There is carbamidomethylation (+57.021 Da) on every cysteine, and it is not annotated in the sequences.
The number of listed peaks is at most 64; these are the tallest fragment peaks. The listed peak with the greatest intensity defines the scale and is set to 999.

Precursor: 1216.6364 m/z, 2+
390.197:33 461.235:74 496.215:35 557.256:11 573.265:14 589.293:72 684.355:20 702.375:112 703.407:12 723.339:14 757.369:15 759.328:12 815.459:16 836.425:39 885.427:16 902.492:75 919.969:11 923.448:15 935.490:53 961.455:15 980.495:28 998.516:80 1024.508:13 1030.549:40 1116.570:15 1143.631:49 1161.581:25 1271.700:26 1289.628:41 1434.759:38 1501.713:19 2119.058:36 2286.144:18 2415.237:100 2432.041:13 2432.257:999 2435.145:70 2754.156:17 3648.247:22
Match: SILAQEDQIYQLQSILQANEK (99%)
Modifications: none
Molecular formula: C106H174N28O37
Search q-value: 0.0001
What each peak is: 2432.257 p+ | 702.375 y6+ | 998.516 b9+ | 902.492 y8+ | 461.235 y4+ | 589.293 y5+ | 1143.631 y10+ | 1289.628 b11+ | 1030.549 y9+ | 1434.759 y12+ | 2119.058 y18+ | 390.197 y3+ | 980.495 b9-H2O+ | 1271.700 y11+ | 1161.581 b10+ | 684.355 y6-H2O+ | 2286.144 b20+ | 815.459 y7+ | 885.427 b8+ | 1116.570 y19++ | 757.369 b7+ | 1024.508 y17++

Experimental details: Enzyme used for proteolysis: trypsin. Mass spectrometer used: timsTOF Pro.